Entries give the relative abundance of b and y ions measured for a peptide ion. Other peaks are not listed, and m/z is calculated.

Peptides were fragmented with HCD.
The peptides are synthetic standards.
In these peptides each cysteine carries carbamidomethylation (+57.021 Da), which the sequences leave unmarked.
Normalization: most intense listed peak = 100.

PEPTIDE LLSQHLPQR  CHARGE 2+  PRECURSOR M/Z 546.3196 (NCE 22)
1) [175.119,18] (y1)
2) [227.175,20] (b2)
3) [303.178,11] (y2)
4) [314.207,7] (b3)
5) [325.690,7] (y5^2+)
6) [389.720,7] (y6^2+)
7) [400.230,89] (y3)
8) [433.236,100] (y7^2+)
9) [489.778,20] (y8^2+)
10) [513.314,27] (y4)
11) [579.325,25] (b5)
12) [650.373,32] (y5)
13) [692.409,50] (b6)
14) [778.432,9] (y6)
15) [865.464,45] (y7)

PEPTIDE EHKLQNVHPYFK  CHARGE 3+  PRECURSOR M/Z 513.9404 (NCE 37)
1) [147.113,39] (y1)
2) [267.109,51] (b2)
3) [277.652,5] (y4^2+)
4) [294.181,64] (y2)
5) [346.182,8] (y5^2+)
6) [395.204,6] (b3)
7) [457.245,29] (y3)
8) [493.762,6] (b8^2+)
9) [516.767,2] (y8^2+)
10) [542.288,2] (b9^2+)
11) [554.297,100] (y4)
12) [573.309,8] (y9^2+)
13) [637.356,10] (y10^2+)
14) [691.356,16] (y5)
15) [750.389,5] (b6)
16) [790.425,5] (y6)
17) [849.458,4] (b7)
18) [904.468,13] (y7)
19) [986.517,1] (b8)
20) [1032.526,5] (y8)
21) [1145.610,6] (y9)

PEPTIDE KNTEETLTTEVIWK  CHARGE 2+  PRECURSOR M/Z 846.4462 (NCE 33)
1) [147.113,32] (y1)
2) [243.145,9] (b2)
3) [333.192,100] (y2)
4) [446.276,27] (y3)
5) [545.345,9] (y4)
6) [602.278,14] (b5)
7) [703.326,9] (b6)
8) [775.435,9] (y6)
9) [816.410,23] (b7)
10) [876.483,18] (y7)
11) [917.457,14] (b8)
12) [989.567,14] (y8)
13) [1018.505,14] (b9)
14) [1090.614,14] (y9)
15) [1147.548,27] (b10)
16) [1219.657,18] (y10)
17) [1246.616,41] (b11)
18) [1359.700,23] (b12)
19) [1449.747,23] (y12)
20) [1563.790,18] (y13)

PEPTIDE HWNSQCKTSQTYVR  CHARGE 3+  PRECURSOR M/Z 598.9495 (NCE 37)
1) [175.119,33] (y1)
2) [274.187,8] (y2)
3) [324.146,51] (b2)
4) [437.251,13] (y3)
5) [438.188,11] (b3)
6) [491.769,4] (y8^2+)
7) [521.730,3] (b8^2+)
8) [525.220,12] (b4)
9) [538.298,27] (y4)
10) [571.785,5] (y9^2+)
11) [635.814,2] (y10^2+)
12) [653.279,15] (b5)
13) [666.357,23] (y5)
14) [679.330,7] (y11^2+)
15) [736.352,13] (y12^2+)
16) [753.389,74] (y6)
17) [813.310,11] (b6)
18) [829.391,6] (y13^2+)
19) [854.437,100] (y7)
20) [941.405,3] (b7)
21) [982.532,25] (y8)
22) [1142.562,19] (y9)
23) [1270.621,3] (y10)
24) [1357.653,4] (y11)

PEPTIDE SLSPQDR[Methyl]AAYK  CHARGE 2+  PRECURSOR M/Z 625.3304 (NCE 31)
1) [147.113,16] (y1)
2) [201.123,36] (b2)
3) [288.155,12] (b3)
4) [310.176,14] (y2)
5) [381.213,1] (y3)
6) [481.756,100] (y8^2+)
7) [525.272,86] (y9^2+)
8) [581.814,5] (y10^2+)
9) [622.367,9] (y5)
10) [737.394,6] (y6)
11) [865.453,6] (y7)
12) [869.448,2] (b8)
13) [940.485,16] (b9)
14) [962.505,55] (y8)
15) [1049.537,39] (y9)
16) [1103.548,14] (b10)

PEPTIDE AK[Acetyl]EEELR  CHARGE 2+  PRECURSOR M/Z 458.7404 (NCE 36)
1) [175.119,40] (y1)
2) [242.150,23] (b2)
3) [288.203,22] (y2)
4) [371.193,1] (b3)
5) [417.246,17] (y3)
6) [423.222,4] (y6^2+)
7) [546.288,40] (y4)
8) [675.331,100] (y5)
9) [845.436,8] (y6)

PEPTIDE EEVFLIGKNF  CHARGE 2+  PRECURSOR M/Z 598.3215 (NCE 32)
1) [166.086,16] (y1)
2) [259.092,100] (b2)
3) [280.129,26] (y2)
4) [358.161,36] (b3)
5) [408.224,19] (y3)
6) [465.246,69] (y4)
7) [505.229,9] (b4)
8) [578.330,39] (y5)
9) [618.313,6] (b5)
10) [691.414,22] (y6)
11) [731.397,1] (b6)
12) [838.482,18] (y7)
13) [937.551,6] (y8)
14) [1030.557,2] (b9)